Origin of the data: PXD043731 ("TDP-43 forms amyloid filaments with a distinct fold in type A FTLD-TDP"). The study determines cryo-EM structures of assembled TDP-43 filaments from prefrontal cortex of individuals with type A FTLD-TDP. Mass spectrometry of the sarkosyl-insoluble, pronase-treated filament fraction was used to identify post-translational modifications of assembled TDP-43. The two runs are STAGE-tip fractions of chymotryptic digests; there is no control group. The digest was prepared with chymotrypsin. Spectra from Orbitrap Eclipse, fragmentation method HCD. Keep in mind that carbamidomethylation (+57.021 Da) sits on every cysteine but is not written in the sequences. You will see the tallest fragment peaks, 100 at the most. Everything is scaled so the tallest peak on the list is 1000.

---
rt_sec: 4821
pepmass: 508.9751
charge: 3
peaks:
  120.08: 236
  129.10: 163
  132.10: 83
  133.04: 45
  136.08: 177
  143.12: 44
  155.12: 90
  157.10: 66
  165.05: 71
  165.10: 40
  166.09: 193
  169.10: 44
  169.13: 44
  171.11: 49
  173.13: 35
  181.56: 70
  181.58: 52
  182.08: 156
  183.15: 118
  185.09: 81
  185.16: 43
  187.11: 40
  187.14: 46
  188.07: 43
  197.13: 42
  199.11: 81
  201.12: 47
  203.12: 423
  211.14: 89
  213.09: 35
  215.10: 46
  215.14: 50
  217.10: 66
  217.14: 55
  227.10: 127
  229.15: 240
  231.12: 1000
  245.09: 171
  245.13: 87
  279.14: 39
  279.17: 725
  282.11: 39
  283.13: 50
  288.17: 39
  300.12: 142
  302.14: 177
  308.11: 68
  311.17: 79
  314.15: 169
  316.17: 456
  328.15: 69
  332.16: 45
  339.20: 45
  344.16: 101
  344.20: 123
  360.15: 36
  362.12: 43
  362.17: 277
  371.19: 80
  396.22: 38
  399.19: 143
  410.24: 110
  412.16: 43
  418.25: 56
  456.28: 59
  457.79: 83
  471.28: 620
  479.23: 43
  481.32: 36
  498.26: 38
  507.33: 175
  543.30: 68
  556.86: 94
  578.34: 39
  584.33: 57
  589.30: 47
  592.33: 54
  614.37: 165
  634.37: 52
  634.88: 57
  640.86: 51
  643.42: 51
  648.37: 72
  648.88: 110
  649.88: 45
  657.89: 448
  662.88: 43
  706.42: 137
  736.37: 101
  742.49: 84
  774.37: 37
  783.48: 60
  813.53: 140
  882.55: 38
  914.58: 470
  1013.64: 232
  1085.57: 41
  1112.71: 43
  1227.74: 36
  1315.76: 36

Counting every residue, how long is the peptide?
It has 15 residues.

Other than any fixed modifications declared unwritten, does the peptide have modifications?
No, there is none to report.

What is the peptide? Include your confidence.
LPSDVVTAVRGKGLL
P(correct): 0.99
Alternatives: -

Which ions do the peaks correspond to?
y14+++ 471.28
y9+ 914.58
y13++ 657.89
y10+ 1013.64
internal SDV 302.14
y10++ 507.33
y12++ 614.37
internal PSDV 399.19
internal PSD 300.12
y8+ 813.53
y14++ 706.42
a2+ 183.15
y13-H2O++ 648.88
y11++ 556.86
b2+ 211.14
y7+ 742.49
y9++ 457.79
y1+ 132.10
y6+ 643.42
b13++ 640.86
y11+ 1112.71
internal PSD-H2O 282.11
internal PSDVV 498.26
y12+ 1227.74